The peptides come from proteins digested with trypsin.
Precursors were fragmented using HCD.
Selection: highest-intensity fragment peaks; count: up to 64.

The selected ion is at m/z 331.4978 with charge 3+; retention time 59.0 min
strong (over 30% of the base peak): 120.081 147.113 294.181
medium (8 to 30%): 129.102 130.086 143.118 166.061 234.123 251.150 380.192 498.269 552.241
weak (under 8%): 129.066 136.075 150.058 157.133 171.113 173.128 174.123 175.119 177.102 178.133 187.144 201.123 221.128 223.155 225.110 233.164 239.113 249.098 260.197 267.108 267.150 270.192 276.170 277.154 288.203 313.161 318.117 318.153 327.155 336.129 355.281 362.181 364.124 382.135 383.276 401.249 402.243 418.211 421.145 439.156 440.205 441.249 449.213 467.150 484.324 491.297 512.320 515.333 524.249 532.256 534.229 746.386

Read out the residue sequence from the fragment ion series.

Neutral precursor mass: 991.472 Da, from m/z 331.4978 at charge 3+.

y ions in order from the C-terminus, measured from water plus a proton (19.018):
y1 147.113: +128.095 = K
y2 294.181: +147.068 = F
y3 441.249: +147.068 = F
y4 498.269: +57.020 = G
From the last y ion up to MH+: 494.21 = a stretch of undetermined residues

b series (read from the N-terminus; start 1.007, a proton):
b2 251.150: +250.143 = possibly H + L/I
b3 380.192: +129.042 = E
b5 552.241: +172.049 = possibly D + G
Delta mass, final b ion to full peptide (MH+ minus water): 422.23 = a stretch of undetermined residues

Across the two ladders, b 380.192 to the complement of y 498.269: 115.03 = possibly D

So far the sequence reads [250.143 Da]E[115.03 Da]GFFK, with masses in place of the unread parts.

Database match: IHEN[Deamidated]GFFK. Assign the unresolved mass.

The gap of 250.143 is IH, calculated 250.143.
The gap of 115.03 is N[Deamidated], calculated 115.027.
Calculated mass 991.476 Da; observed 991.472 Da.

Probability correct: 99%
Peak labels:
120.081 → immonium F
294.181 → y2+
147.113 → y1+
251.150 → b2+
129.102 → y1-H2O+
130.086 → y1-NH3+
380.192 → b3+
498.269 → y4+
552.241 → b5+
267.108 → int(HE)
441.249 → y3+
439.156 → int(HEN[Deamidated]G)
276.170 → y2-H2O+
221.128 → y3++
364.124 → int(HEN[Deamidated]-H2O)
249.098 → int(HE-H2O)
223.155 → a2+
382.135 → int(HEN[Deamidated])
440.205 → y7++
524.249 → a5+
239.113 → int(HE-CO)
534.229 → b5-H2O+
277.154 → y2-NH3+
362.181 → b3-H2O+